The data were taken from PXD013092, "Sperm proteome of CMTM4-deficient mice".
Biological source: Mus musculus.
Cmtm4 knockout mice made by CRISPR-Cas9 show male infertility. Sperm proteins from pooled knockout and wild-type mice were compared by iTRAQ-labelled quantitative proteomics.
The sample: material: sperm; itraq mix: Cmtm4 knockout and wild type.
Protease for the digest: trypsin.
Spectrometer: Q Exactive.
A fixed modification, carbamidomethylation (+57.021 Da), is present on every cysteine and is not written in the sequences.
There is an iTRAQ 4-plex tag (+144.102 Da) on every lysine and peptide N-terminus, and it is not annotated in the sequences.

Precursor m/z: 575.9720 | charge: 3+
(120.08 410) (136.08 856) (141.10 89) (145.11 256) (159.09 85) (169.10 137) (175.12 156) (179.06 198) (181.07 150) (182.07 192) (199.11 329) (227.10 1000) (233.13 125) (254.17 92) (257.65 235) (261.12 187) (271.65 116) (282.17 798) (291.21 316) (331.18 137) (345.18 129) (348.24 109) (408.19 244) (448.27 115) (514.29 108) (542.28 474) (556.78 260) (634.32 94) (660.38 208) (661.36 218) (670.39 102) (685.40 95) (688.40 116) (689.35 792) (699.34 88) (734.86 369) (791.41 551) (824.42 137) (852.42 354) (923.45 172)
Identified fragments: none made
Best hit: unassigned
Precursor neutral mass: 1724.894 Da